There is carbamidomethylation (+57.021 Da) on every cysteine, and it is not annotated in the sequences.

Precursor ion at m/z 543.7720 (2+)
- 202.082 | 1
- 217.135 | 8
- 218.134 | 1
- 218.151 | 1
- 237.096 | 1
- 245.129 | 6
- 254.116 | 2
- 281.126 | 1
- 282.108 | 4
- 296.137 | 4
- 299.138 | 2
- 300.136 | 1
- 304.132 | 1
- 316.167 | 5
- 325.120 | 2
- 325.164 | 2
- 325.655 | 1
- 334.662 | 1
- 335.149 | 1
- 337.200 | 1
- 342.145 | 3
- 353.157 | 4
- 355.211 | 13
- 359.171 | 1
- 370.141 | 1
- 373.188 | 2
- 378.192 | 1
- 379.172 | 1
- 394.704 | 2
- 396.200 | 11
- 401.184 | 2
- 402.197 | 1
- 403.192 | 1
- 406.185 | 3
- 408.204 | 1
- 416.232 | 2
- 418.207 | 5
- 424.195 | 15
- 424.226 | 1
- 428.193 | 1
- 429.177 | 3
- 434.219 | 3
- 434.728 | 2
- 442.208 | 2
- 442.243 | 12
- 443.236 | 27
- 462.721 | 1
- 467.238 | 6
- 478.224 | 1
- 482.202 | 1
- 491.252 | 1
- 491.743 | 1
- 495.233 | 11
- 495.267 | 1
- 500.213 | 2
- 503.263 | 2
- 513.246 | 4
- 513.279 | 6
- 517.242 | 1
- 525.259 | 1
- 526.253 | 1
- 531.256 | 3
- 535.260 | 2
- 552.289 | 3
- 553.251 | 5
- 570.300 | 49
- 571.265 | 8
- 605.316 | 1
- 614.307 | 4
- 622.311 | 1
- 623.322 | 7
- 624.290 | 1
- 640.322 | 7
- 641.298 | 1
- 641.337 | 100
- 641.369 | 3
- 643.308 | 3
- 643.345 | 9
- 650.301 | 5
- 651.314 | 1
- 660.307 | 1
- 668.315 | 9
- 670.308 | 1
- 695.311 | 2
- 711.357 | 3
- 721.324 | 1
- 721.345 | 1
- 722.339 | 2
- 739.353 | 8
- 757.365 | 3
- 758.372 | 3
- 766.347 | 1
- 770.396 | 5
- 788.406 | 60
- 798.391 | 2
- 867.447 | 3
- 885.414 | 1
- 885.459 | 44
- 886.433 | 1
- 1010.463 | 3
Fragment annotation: 218.151 -> y2 +AK, 355.211 -> y3 +H, 442.243 -> y4 +S, 513.279 -> y5 +A, 570.300 -> y6 +G, 641.337 -> y7 +A, 788.406 -> y8 +F, 394.704 -> y8 2+, 885.459 -> y9 +P, 443.236 -> y9 2+, 202.082 -> b2 +SN, 299.138 -> b3 +P, 517.242 -> b5 +FA, 337.200 -> y3-H2O, 424.226 -> y4-H2O, 495.267 -> y5-H2O, 552.289 -> y6-H2O, 623.322 -> y7-H2O, 770.396 -> y8-H2O, 867.447 -> y9-H2O, 491.252 -> y10-H2O 2+, 491.743 -> y10-NH3 2+, 281.126 -> b3-H2O, 282.108 -> b3-NH3, 428.193 -> b4-H2O, 429.177 -> b4-NH3, 500.213 -> b5-NH3, 535.260 -> precursor-NH3 2+, 217.135 -> internal-PF-CO, 245.129 -> internal-PF, 296.137 -> internal-ASH, 316.167 -> internal-PFA, 353.157 -> internal-GASH, 359.171 -> internal-NPF, 373.188 -> internal-PFAG, 531.256 -> internal-PFAGAS
Leading candidate: SNPFAGASHAK, probability 0.99
Modified residues: none
Share of listed intensity explained: 67%
Cleavages seen: 8 of 10
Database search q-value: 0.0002

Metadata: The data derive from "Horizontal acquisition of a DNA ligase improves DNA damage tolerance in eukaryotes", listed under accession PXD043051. Origin (species): Adineta vaga. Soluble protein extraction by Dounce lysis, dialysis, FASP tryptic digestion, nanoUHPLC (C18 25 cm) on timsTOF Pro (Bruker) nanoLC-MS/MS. Conditions of this sample: material: whole animal soluble protein extract. Proteolysis was carried out with trypsin. Spectra were acquired on timsTOF Pro.